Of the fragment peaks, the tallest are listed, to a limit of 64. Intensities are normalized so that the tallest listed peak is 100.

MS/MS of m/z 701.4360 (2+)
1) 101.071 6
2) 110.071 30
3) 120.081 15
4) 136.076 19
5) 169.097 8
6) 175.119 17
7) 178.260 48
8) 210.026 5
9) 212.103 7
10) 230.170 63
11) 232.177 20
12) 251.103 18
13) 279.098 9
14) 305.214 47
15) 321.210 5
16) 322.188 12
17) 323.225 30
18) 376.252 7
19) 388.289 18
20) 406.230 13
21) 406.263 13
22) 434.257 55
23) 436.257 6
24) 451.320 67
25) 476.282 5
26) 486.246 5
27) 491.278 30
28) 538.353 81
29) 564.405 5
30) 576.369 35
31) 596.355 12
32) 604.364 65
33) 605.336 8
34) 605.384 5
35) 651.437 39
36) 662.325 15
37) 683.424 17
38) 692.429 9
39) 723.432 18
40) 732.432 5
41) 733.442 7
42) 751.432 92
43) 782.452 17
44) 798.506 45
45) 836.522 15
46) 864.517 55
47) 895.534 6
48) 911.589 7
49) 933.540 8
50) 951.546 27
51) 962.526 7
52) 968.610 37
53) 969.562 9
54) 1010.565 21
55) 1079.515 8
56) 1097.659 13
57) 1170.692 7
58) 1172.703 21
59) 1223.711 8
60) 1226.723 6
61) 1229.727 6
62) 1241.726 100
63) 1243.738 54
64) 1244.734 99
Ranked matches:
#1 [TMTpro]-EGLFLSK[TMTpro] | 95%
#2 [TMTpro]-EGIFISK[TMTpro] | 5%
The sequence fits with Ile and with Leu.
Mods: a TMTpro tag on the N-terminus and a TMTpro tag on K7 | Molecular formula: C53[13C]14H110N10[15N]4O17 | Calculated monoisotopic mass: 1400.8524 Da | Precursor error: +3.6 ppm | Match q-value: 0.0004 | Neutral mass: 1400.857 Da | Stretches of unproven order: none
Ions assigned (first sequence):
1) 101.071 6 [?]
2) 110.071 30 [?]
3) 120.081 15 [immonium F]
4) 136.076 19 [?]
5) 169.097 8 [?]
6) 175.119 17 [?]
7) 178.260 48 [?]
8) 210.026 5 [?]
9) 212.103 7 [?]
10) 230.170 63 [?]
11) 232.177 20 [?]
12) 251.103 18 [?]
13) 279.098 9 [?]
14) 305.214 47 [cleaved tag]
15) 321.210 5 [?]
16) 322.188 12 [?]
17) 323.225 30 [?]
18) 376.252 7 [?]
19) 388.289 18 [?]
20) 406.230 13 [?]
21) 406.263 13 [a1]
22) 434.257 55 [b1]
23) 436.257 6 [?]
24) 451.320 67 [y1]
25) 476.282 5 [?]
26) 486.246 5 [?]
27) 491.278 30 [b2]
28) 538.353 81 [y2]
29) 564.405 5 [?]
30) 576.369 35 [a3]
31) 596.355 12 [?]
32) 604.364 65 [b3]
33) 605.336 8 [?]
34) 605.384 5 [?]
35) 651.437 39 [y3]
36) 662.325 15 [?]
37) 683.424 17 [?]
38) 692.429 9 [parent-H2O++]
39) 723.432 18 [a4]
40) 732.432 5 [?]
41) 733.442 7 [?]
42) 751.432 92 [b4]
43) 782.452 17 [?]
44) 798.506 45 [y4]
45) 836.522 15 [a5]
46) 864.517 55 [b5]
47) 895.534 6 [?]
48) 911.589 7 [y5]
49) 933.540 8 [b6-H2O]
50) 951.546 27 [b6]
51) 962.526 7 [?]
52) 968.610 37 [y6]
53) 969.562 9 [?]
54) 1010.565 21 [?]
55) 1079.515 8 [?]
56) 1097.659 13 [?]
57) 1170.692 7 [?]
58) 1172.703 21 [?]
59) 1223.711 8 [?]
60) 1226.723 6 [?]
61) 1229.727 6 [?]
62) 1241.726 100 [?]
63) 1243.738 54 [?]
64) 1244.734 99 [?]

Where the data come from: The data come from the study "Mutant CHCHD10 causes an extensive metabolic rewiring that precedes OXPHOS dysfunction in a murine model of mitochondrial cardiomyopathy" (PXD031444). Organism of origin: Mus musculus. Cleaved with trypsin. Precursors were fragmented using HCD; instrument: Orbitrap Fusion Lumos.